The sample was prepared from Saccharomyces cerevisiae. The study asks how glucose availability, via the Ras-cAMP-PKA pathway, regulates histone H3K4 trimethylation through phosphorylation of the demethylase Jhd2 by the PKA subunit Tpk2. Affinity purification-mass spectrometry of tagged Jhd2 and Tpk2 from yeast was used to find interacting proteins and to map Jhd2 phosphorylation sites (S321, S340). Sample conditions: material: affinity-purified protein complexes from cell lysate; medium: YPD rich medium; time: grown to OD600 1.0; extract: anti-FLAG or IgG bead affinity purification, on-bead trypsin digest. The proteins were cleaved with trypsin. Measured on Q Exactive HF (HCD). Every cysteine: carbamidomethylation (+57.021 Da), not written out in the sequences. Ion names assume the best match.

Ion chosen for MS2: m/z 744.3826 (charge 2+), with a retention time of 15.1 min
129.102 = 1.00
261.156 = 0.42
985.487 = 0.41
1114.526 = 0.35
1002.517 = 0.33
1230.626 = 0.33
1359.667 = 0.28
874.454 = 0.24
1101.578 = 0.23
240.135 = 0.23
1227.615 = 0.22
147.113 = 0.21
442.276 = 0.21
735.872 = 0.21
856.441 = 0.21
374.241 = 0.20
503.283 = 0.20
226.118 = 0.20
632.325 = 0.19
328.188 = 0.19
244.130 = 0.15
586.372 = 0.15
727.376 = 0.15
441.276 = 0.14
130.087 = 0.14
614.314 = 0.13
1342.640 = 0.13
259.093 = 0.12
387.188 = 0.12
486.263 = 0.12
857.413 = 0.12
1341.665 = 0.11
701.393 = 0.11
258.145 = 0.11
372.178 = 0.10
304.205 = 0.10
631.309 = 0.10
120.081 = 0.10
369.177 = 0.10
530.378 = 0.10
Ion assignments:
mz,ion
147.11,y1 +K
261.16,y2 +N
374.24,y3 +L
503.28,y4 +E
632.33,y5 +E
874.45,y7 +EL
1002.52,y8 +Q
1101.58,y9 +V
1230.63,y10 +E
1359.67,y11 +E
258.15,b2 +KE
387.19,b3 +E
614.31,b5 +VQ
372.18,b6^2 +E
856.44,b7 +L
985.49,b8 +E
1114.53,b9 +E
1227.62,b10 +L
1341.67,b11 +N
129.10,y1-H2O
130.09,y1-NH3
244.13,y2-NH3
1342.64,y11-NH3
240.14,b2-H2O
369.18,b3-H2O
735.87,precursor-NH3^2
259.09,internal EE
Top hit: KEEVQELEELNK, low / KEEVQEIEELNK, low
These differ only by I and L, which have the same mass.
Neutral mass: 1486.751 Da